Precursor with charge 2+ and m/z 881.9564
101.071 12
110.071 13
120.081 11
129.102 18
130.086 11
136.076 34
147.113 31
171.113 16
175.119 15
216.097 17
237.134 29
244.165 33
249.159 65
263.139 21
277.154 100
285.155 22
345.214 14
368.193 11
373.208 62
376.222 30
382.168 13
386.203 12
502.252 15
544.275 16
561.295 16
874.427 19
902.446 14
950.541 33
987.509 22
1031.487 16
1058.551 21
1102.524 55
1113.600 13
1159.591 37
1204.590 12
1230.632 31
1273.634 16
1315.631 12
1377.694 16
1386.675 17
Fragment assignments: 101.071 -> imm(Q) | 120.081 -> imm(F) | 129.102 -> y1-H2O | 130.086 -> y1-NH3 | 147.113 -> y1 | 171.113 -> b2 | 244.165 -> y2 | 345.214 -> y3 | 368.193 -> b4-H2O | 386.203 -> b4 | 874.427 -> y8 | 987.509 -> y9 | 1058.551 -> y10 | 1159.591 -> y11 | 1230.632 -> y12 | 1377.694 -> y13
Best candidate: LGSQFATAIQNASETPK
Conf.: 0.99
Also possible: nothing close
Mods: none
Monoisotopic mass: 1761.8897 Da
Precursor mass error: +4.8 ppm
Bonds covered: 10 of 16
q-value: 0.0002
Precursor neutral mass: 1761.898 Da

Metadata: Taxon: Arabidopsis thaliana. Conditions of this sample: material: anthers; time: flower stage 12-15; genotype: wild type; extract: anti-FLAG immunoprecipitation. Proteins were subjected to digestion with trypsin. Fragment spectra were generated by HCD and measured on LTQ.